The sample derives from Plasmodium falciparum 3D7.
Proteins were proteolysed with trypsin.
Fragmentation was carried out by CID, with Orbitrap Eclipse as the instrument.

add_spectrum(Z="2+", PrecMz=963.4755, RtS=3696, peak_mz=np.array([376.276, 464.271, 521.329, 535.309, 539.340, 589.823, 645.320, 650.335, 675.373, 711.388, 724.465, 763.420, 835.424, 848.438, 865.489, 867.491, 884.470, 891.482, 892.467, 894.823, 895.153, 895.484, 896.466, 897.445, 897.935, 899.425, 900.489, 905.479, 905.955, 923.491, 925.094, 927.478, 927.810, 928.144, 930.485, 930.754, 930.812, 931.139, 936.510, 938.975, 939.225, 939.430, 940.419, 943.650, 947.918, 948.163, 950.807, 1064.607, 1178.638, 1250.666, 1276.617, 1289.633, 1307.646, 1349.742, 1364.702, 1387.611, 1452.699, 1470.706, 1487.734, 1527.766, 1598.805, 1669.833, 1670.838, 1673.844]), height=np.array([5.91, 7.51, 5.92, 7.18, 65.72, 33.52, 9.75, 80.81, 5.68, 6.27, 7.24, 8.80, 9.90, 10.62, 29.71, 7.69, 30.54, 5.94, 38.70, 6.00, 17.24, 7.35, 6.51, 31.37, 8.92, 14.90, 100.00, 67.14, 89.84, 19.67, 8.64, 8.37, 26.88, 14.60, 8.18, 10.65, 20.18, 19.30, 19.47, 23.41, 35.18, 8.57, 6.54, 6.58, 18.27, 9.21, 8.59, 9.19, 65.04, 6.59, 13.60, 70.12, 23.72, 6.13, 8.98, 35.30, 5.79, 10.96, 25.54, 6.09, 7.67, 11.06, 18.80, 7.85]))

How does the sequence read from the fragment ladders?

The precursor has m/z 963.4755 and charge 2+, which gives a neutral mass of 1924.936 Da.

y ions in order from the C-terminus, measured from water plus a proton (19.018):
y1 376.276: +357.258 = K(+229.16)
y2 539.340: +163.064 = Y
y4 711.388: +172.048 = a gap that may be D + G (this step gives no order)
y5 867.491: +156.103 = R
y 1276.617: +409.126 = residues left unassigned
Last y -> MH+ (whole peptide): 649.33 = residues left unassigned

b ions read from the N-terminal end; the starting point is a proton (1.007):
b2 464.271: +463.264 = a gap that may be A + Y, or F + S, or H + P, after taking off the terminal +229.16 (this step gives no order)
b3 535.309: +71.038 = A
b4 650.335: +115.026 = D
b5 763.420: +113.085 = L/I
b6 892.467: +129.047 = E
b 1387.611: +495.144 = residues left unassigned
MH+ minus water minus the last b ion: 520.32 = a gap that may be K(+229.16) + Y (this step gives no order)

Joining the ladders at b 892.467 and y 867.491: 166.99 = S(+79.97)

Together the steps give <463.264>ADLES[+79.9663]R<172.048>YK[+229.1629], with each open stretch written as its mass. L = Leu or Ile.

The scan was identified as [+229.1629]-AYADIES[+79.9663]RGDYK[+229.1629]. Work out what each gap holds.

463.264: [+229.1629]-AY, 463.263 by calculation
172.048: GD, 172.048 by calculation
Total: 1924.934 Da calculated, 1924.936 Da from the precursor.

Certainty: high
Fragment ions: 376.276 [y1], 539.340 [y2], 711.388 [y4], 867.491 [y5], 1276.617 [y8], 464.271 [b2], 535.309 [b3], 650.335 [b4], 763.420 [b5], 892.467 [b6], 1387.611 [b10], 521.329 [y2-18], 936.510 [y6-98], 1178.638 [y8-98], 589.823 [y8-98^2+], 1364.702 [y10-98], 1527.766 [y11-98], 1289.633 [b10-98], 645.320 [b10-98^2+], 1452.699 [b11-98]